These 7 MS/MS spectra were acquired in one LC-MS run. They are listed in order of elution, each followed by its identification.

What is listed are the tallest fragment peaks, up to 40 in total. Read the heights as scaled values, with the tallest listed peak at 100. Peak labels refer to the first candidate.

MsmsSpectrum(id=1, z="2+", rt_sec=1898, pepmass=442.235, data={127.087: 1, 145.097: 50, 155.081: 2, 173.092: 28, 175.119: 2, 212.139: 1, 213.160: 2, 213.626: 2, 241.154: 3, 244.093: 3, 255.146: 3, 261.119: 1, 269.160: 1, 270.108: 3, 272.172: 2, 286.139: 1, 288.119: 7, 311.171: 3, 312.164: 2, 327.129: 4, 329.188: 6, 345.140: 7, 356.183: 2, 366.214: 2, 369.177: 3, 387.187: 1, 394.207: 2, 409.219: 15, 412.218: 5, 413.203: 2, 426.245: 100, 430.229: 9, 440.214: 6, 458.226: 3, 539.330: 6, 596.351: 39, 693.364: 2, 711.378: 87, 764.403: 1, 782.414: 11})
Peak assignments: a2 145.097; b2-H2O 155.081; b2 173.092; y1 175.119; y4^2 213.626; internal-AN(deam)G 244.093; y2-NH3 255.146; b3-H2O 270.108; y2 272.172; internal-N(deam)GL 286.139; b3 288.119; y3-NH3 312.164; b4-H2O 327.129; b4 345.140; y4-NH3 409.219; y4 426.245; a5 430.229; b5-H2O 440.214; b5 458.226; y5 539.330; y6 596.351; y7 711.378; y8 782.414
Likeliest peptide: TAN(deam)GLPGPR
Estimated probability: 99%
Modified residues: deamidation on N3
Theoretical neutral mass: 882.4559 Da
Observed mass: 882.455 Da

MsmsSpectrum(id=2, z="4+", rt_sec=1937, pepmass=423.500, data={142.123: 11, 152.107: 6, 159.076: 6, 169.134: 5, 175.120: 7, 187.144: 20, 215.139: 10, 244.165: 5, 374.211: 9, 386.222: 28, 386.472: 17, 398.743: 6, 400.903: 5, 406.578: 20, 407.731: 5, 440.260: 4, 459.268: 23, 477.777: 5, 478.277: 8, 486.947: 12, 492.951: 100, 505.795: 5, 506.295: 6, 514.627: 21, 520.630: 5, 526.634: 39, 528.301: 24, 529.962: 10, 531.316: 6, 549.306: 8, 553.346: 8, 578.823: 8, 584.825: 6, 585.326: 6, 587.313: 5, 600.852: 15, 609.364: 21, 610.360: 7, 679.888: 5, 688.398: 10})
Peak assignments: internal-TG 159.076; y1 175.120; a2 187.144; b2 215.139; y11^3 406.578; y12^3 440.260; y13^3 459.268; y14^3 492.951; b15^3 506.295; y15^3 526.634; y5 553.346; y11-NH3^2 600.852; y11^2 609.364; y13-NH3^2 679.888; y13^2 688.398
Likeliest peptide: LTTGTPASPRRPPALR
Estimated probability: 90%
Modified residues: none
Theoretical neutral mass: 1689.9638 Da
Observed mass: 1689.971 Da

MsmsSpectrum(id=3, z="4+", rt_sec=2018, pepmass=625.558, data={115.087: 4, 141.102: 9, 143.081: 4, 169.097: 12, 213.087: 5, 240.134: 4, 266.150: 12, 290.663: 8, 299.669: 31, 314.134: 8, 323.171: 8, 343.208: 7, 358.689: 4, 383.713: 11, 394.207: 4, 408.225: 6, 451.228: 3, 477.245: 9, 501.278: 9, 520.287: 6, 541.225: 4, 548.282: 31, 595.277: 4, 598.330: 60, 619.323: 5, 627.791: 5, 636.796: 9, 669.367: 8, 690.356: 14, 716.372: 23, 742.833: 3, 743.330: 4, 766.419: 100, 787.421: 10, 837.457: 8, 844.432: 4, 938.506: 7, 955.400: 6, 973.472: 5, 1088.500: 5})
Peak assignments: a2 115.087; internal-AP-CO 141.102; b2 143.081; internal-AP 169.097; b3 240.134; internal-APP 266.150; y6-H2O^2 290.663; y6^2 299.669; internal-PAPG 323.171; y3 343.208; y8^2 383.713; b5 408.225; internal-PAPNA 451.228; internal-PPAPN 477.245; y5 501.278; internal-PAAGED 541.225; internal-PPAPNA 548.282; y6 598.330; b7 619.323; y7 669.367; b8 690.356; y8 766.419; y9 837.457; y10 938.506
Likeliest peptide: AAPPAPNAPAAGEDTTETAPAPGTPAR
Estimated probability: 99%
Modified residues: none
Theoretical neutral mass: 2498.2037 Da
Observed mass: 2498.203 Da

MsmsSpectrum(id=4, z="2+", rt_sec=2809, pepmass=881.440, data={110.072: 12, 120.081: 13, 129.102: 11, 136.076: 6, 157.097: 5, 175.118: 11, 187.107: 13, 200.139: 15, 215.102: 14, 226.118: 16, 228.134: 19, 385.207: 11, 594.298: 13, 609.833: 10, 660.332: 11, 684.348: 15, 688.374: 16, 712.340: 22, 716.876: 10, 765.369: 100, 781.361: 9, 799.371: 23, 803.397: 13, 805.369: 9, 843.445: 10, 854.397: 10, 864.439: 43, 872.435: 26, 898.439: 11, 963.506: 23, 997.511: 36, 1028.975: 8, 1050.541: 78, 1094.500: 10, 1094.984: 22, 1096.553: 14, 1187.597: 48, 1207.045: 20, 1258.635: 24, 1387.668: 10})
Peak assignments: imm H 110.072; imm F 120.081; a2 129.102; b2 157.097; y1 175.118; internal-SV 187.107; a3 200.139; b3 228.134; y11^2 594.298; a7 684.348; b7 712.340; y7 765.369; b8-H2O 781.361; b8 799.371; y15^2 803.397; y8 864.439; prec-H2O^2 872.435; b9 898.439; y9 963.506; b10 997.511; y10 1050.541; y11 1187.597; y12 1258.635; y13 1387.668
Likeliest peptide: GVAFQ(deam)AHSVVPGSFMAR
Estimated probability: 99%
Modified residues: deamidation on Q5
Theoretical neutral mass: 1760.8668 Da
Observed mass: 1760.865 Da

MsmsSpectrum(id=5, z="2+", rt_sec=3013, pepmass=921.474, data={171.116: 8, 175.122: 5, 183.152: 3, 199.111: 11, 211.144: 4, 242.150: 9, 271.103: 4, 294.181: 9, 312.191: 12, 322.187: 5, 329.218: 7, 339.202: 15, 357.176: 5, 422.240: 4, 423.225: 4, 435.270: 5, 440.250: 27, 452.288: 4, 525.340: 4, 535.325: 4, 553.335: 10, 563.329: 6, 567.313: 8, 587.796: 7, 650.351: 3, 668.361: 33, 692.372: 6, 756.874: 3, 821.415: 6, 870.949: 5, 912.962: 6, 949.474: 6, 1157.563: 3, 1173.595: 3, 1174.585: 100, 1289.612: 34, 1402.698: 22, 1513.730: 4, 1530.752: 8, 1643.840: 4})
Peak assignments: internal-PL 211.144; internal-LQ 242.150; b3-H2O 294.181; b3 312.191; y2 322.187; internal-PLQ 339.202; internal-QLD 357.176; b4-H2O 422.240; b4-NH3 423.225; y3 435.270; b4 440.250; internal-PLQL 452.288; a5 525.340; b5-H2O 535.325; b5 553.335; y4 563.329; internal-PLQLD 567.313; y9^2 587.796; b6-H2O 650.351; b6 668.361; y5 692.372; y12-H2O^2 756.874; y6 821.415; y14^2 870.949; prec-NH3^2 912.962; y7 949.474; y9-NH3 1157.563; y9 1174.585; y10 1289.612; y11 1402.698; y12-NH3 1513.730; y12 1530.752; y13 1643.840
Likeliest peptide: TPLQLDPQQEQ(deam)QLFR
Estimated probability: 95%
Modified residues: deamidation on Q11
Theoretical neutral mass: 1840.9319 Da
Observed mass: 1840.933 Da

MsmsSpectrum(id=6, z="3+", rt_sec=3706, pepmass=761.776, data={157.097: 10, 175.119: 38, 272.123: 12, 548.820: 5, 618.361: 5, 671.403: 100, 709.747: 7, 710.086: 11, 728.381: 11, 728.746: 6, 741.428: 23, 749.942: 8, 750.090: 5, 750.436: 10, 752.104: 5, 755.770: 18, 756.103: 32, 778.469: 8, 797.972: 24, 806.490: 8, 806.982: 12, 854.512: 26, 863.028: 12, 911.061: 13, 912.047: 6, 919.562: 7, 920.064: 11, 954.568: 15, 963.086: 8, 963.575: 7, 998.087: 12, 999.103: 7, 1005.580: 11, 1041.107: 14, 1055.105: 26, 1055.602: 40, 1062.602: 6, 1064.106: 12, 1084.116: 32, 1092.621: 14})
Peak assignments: b2 157.097; y1 175.119; b3 272.123; y9^2 548.820; y10-NH3^2 618.361; y17^3 671.403; y18^3 709.747; y18^3 13C 710.086; y6 728.381; y19^3 728.746; y12-NH3^2 741.428; y12^2 749.942; y12^2 13C 750.436; prec-H2O^3 755.770; prec-NH3^3 756.103; b14^2 778.469; y13-NH3^2 797.972; y13^2 806.490; y14-NH3^2 854.512; y14^2 863.028; y15-NH3^2 911.061; y15^2 919.562; y15^2 13C 920.064; y16-NH3^2 954.568; y16^2 963.086; y17-NH3^2 998.087; b18^2 1005.580; b19^2 1055.105; y18-NH3^2 1055.602; y18^2 1064.106; y19-NH3^2 1084.116; y19^2 1092.621
Likeliest peptide: VGDSSLLIFVRVLRSHVMVR
Estimated probability: 99%
Modified residues: none
Theoretical neutral mass: 2282.3045 Da
Observed mass: 2282.306 Da

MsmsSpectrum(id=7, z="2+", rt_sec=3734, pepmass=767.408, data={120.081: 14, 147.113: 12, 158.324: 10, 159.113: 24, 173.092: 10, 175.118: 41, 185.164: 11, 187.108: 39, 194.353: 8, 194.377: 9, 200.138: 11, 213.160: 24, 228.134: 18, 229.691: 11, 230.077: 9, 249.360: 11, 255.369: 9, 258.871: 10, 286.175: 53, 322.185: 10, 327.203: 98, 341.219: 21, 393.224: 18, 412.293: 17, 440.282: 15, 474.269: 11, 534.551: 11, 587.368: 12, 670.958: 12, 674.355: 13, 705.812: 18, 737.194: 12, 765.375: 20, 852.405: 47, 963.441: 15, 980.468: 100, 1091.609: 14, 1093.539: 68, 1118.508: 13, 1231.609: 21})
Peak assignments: imm F 120.081; y1 175.118; a2 185.164; internal-LN-CO 200.138; b2 213.160; internal-LN 228.134; y2 322.185; b3 327.203; internal-LNL 341.219; y3 393.224; a4 412.293; b4 440.282; y6 765.375; y7 852.405; y8-NH3 963.441; y8 980.468; y9 1093.539
Likeliest peptide: VLNLIQSWADAFR with an M+1 precursor
Estimated probability: 85%
Modified residues: none
Theoretical neutral mass: 1531.8147 Da
Observed mass: 1532.801 Da (M+1 peak)

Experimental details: The sample was sourced from Homo sapiens. Digestion: trypsin. Which fragmentation method? HCD.